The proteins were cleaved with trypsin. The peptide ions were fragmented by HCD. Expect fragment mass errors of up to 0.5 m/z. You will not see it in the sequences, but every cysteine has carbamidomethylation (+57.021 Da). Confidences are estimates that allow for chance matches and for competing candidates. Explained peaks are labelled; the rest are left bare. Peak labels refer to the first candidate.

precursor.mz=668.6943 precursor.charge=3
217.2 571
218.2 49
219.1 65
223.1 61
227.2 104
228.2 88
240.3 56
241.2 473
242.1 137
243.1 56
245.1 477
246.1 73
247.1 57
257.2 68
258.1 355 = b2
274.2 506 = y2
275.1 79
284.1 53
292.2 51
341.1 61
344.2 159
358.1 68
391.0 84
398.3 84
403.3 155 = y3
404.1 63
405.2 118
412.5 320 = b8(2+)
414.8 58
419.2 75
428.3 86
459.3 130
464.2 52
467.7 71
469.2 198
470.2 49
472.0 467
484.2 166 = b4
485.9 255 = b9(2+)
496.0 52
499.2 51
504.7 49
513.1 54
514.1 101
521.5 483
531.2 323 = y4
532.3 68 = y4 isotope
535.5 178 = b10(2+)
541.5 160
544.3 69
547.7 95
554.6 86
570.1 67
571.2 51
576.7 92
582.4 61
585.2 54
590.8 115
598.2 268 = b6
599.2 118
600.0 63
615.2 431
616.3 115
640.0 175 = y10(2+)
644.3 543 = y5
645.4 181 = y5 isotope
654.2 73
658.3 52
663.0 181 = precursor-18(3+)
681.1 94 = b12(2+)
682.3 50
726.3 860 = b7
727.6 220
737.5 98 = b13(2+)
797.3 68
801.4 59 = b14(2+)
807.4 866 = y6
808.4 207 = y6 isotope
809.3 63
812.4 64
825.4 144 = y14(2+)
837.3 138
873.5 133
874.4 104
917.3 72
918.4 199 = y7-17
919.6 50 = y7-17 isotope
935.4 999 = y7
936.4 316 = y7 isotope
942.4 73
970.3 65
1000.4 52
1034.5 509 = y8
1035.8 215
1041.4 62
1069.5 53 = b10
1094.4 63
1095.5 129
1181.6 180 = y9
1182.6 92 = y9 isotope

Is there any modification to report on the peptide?
None to report.

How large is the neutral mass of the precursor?
2003.061 Da; that is (m/z − 1.00728) times 3.

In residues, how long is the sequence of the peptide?
17 amino acid residues.

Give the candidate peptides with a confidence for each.
TRPEGGKPFVQYLQEVR
Probability: 0.99

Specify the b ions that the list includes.
b2, b4, b6, b7, b8, b9, b10, b12, b13 and b14.

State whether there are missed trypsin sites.
No missed cleavages.

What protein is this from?
Plipastatin synthase subunit A (ppsA, P39845), residues 1335 to 1351 (other genes whose proteins hold it: 2).